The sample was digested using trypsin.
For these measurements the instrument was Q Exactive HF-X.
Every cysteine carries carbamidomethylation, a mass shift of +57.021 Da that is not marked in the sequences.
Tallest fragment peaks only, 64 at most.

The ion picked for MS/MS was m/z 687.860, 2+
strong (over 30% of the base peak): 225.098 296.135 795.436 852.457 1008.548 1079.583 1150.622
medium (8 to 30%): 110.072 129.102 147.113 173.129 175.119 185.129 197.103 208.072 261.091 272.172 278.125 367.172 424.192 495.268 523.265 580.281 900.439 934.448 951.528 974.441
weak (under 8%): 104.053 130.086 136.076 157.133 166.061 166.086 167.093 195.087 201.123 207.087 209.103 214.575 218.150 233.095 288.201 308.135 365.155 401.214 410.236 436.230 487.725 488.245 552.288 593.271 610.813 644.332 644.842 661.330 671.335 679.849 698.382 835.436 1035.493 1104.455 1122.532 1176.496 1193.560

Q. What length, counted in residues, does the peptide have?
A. 14 residues in total.

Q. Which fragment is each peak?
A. 225.098: b(2)+, 852.457: y(8)+, 296.135: b(3)+, 1150.622: y(12)+, 1079.583: y(11)+, 1008.548: y(10)+, 795.436: y(7)+, 424.192: b(5)+, 175.119: y(1)+, 523.265: b(6)+, 173.129: int LS-CO, 367.172: b(4)+, 110.072: imm(H), 495.268: a(6)+, 951.528: y(9)+, 197.103: a(2)+, 278.125: b(3)-H2O+, 580.281: b(7)+, 201.123: int LS, 401.214: y(3)+, 488.245: y(4)+, 835.436: y(8)-NH3+, 209.103: int HA, 207.087: b(2)-H2O+, 698.382: y(6)+, 552.288: a(7)+

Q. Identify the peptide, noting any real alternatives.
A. {"SHAAGVGPPLSPER": "99%"}

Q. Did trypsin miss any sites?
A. Missed sites: 0.

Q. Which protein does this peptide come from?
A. Histidine ammonia-lyase (DPMN_004066, A0A9D4RT81, Dreissena polymorpha), residues 192 to 205.

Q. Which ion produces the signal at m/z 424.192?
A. Peak m/z 424.192 -> b(5)+: the first 5 residues (SHAAG), charge 1+.

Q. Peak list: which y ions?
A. y1, y3, y4, y6, y7, y8, y9, y10, y11 and y12.